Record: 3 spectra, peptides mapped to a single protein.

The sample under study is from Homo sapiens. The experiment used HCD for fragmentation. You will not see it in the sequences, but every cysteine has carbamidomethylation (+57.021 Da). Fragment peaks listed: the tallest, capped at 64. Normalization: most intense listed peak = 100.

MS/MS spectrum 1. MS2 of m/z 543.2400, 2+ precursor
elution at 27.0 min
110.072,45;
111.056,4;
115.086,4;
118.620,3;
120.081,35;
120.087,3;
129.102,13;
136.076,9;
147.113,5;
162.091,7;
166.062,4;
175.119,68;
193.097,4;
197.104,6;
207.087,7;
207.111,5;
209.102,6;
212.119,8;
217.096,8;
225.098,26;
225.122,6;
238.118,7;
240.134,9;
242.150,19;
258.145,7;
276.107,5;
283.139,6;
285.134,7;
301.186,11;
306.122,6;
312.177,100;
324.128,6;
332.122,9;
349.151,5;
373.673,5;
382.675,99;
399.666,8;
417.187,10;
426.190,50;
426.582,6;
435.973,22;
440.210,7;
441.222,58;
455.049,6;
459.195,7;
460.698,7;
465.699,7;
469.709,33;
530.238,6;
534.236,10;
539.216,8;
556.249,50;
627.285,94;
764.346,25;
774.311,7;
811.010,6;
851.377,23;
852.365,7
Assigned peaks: imm(H) (110.072); imm(F) (120.081); y1 (175.119); SH-CO internal (197.104); SH-H2O internal (207.087); a2 (207.111); HA internal (209.102); b2-H2O (217.096); SH internal (225.098); y2 (312.177); y6-H2O²⁺ (373.673); y6²⁺ (382.675); y7-H2O²⁺ (417.187); y7²⁺ (426.190); y3 (441.222); b4 (459.195); y8-H2O²⁺ (460.698); y8²⁺ (469.709); b5 (530.238); parent-H2O²⁺ (534.236); y4-NH3 (539.216); y4 (556.249); y5 (627.285); y6 (764.346); b7 (774.311); y7 (851.377)
Peptide: FSSHADEHR
Match probability: 99%
Runners-up: none close

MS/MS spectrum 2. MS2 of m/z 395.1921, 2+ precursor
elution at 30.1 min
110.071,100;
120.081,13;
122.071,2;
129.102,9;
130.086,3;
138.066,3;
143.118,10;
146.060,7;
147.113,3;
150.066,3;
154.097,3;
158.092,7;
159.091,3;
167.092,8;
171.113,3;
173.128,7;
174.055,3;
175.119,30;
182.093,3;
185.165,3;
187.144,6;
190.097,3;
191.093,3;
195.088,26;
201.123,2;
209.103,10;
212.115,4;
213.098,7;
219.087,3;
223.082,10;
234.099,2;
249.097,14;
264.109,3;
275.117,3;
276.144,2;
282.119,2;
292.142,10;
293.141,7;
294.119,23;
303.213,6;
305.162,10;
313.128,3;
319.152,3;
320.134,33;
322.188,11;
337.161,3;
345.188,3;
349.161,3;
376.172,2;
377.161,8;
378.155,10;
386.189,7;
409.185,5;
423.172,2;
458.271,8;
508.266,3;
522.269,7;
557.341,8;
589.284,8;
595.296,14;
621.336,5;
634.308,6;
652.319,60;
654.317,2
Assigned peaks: imm(H) (110.071); imm(F) (120.081); y1-NH3 (158.092); imm(W) (159.091); a2 (167.092); y1 (175.119); b2 (195.088); b3-H2O (264.109); b3 (282.119); y2-NH3 (305.162); y2 (322.188); parent-H2O²⁺ (386.189); y3 (508.266); y4 (595.296); y5-H2O (634.308); y5 (652.319)
Peptide: HGSWFR
Match probability: 98%
Runners-up: none close

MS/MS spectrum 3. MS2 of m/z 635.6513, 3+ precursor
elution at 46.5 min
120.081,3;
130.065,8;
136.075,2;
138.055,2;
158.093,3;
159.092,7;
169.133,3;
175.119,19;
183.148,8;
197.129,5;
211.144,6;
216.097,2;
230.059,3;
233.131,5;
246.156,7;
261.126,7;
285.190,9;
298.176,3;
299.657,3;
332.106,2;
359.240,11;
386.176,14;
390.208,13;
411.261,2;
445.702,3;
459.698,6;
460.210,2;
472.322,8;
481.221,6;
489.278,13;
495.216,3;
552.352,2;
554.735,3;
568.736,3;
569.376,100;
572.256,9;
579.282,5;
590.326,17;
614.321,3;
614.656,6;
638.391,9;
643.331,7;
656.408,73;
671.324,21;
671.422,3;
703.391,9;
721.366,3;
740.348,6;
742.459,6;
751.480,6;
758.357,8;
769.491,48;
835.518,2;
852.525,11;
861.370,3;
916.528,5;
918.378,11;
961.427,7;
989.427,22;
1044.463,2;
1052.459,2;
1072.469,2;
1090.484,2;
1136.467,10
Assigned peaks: y1-NH3 (158.093); imm(W) (159.092); y1 (175.119); PL-CO internal (183.148); PL internal (211.144); M(ox)L-CO internal (233.131); y2 (246.156); M(ox)L internal (261.126); y5²⁺ (285.190); LSP internal (298.176); y3 (359.240); LSPL internal (411.261); b8²⁺ (459.698); y4 (472.322); b9²⁺ (495.216); y5-NH3 (552.352); b10²⁺ (568.736); y5 (569.376); parent-CH4SO³⁺ (614.321); parent-CH4SO³⁺ M+1 (614.656); y6-H2O (638.391); y6 (656.408); y7-H2O (751.480); y7 (769.491); y8-CH4SO (852.525); b7 (861.370); y8 (916.528); b8 (918.378); a9 (961.427); b9 (989.427); b10-CH4SO (1072.469); b10 (1136.467)
Peptide: RGDWVSCGAM(ox)LSPLLAR
Match probability: 99%
Runners-up: none close

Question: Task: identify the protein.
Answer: Ectonucleoside triphosphate diphosphohydrolase 7 (ENTPD7, Q9NQZ7).

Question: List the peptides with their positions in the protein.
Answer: RGDWVSCGAMLSPLLAR (376-392), FSSHADEHR (464-472), HGSWFR (539-544).

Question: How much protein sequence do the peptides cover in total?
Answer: 5% (32 of 604 residues).